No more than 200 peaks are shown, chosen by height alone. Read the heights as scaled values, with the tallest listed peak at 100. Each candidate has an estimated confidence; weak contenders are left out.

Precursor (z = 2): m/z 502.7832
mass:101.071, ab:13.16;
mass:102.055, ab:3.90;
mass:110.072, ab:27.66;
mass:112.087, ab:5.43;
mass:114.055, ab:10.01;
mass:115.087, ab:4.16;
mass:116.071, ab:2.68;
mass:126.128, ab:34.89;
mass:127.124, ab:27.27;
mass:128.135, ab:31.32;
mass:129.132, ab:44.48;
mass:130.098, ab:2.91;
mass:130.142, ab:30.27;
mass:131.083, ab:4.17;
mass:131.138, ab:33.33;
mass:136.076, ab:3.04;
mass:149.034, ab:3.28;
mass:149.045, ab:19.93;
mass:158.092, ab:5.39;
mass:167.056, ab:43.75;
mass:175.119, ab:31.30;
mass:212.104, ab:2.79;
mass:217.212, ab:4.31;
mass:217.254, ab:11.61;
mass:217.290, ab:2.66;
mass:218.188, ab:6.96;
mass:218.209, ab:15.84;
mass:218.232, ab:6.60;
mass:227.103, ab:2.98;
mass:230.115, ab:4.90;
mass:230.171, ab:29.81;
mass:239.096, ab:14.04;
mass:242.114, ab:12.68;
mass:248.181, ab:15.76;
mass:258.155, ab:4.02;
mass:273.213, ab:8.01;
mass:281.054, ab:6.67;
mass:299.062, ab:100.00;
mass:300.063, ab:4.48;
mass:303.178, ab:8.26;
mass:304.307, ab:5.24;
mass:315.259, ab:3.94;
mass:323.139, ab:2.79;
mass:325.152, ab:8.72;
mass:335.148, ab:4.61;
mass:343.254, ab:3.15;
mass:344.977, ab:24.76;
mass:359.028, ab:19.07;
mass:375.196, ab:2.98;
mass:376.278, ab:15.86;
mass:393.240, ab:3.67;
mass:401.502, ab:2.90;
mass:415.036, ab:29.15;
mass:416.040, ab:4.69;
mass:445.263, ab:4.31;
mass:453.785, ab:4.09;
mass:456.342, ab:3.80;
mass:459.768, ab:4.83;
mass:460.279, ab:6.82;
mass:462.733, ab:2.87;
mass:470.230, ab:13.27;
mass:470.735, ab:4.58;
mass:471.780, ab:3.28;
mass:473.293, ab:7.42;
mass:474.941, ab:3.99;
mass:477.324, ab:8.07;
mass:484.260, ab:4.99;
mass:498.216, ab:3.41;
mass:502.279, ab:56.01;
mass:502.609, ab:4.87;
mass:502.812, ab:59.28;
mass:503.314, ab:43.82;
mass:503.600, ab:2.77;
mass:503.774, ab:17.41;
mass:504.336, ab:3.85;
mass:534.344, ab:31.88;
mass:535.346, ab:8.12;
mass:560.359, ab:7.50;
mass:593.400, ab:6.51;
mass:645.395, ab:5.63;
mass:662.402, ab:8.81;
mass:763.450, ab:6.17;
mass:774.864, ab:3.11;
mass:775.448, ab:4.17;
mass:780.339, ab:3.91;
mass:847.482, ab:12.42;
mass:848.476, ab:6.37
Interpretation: [+42.0106]-AQTQGTK[+229.1629] (highly likely)
PTMs: acetylation on the N-terminus and a TMT 6/10/11-plex tag on K7 | Theoretical neutral mass: 1003.5501 Da | Mass error: +1.7 ppm | Share of listed intensity explained: 31% | Cleavages seen: 6 of 6 | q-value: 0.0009 | Protein's organism: Rattus norvegicus | Measured neutral mass: 1003.552 Da | Order not shown by the fragments: none
Annotated peaks: {"101.071": "immonium Q", "114.055": "b1", "126.128": "tag reporter", "127.124": "tag reporter", "128.135": "tag reporter", "129.132": "tag reporter", "130.142": "tag reporter", "131.138": "tag reporter", "230.171": "intact tag", "242.114": "b2", "325.152": "b3-H2O", "376.278": "y1", "477.324": "y2", "534.344": "y3", "535.346": "y3 13C", "662.402": "y4", "763.450": "y5"}

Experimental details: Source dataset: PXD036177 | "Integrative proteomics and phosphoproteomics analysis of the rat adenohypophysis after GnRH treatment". Derived from Rattus norvegicus. The sample: material: adenohypophysis; multiplexed conditions: negative control and GnRH (gonadorelin) treated. Proteins were digested with trypsin. How were the spectra acquired? On Q Exactive HF, using HCD.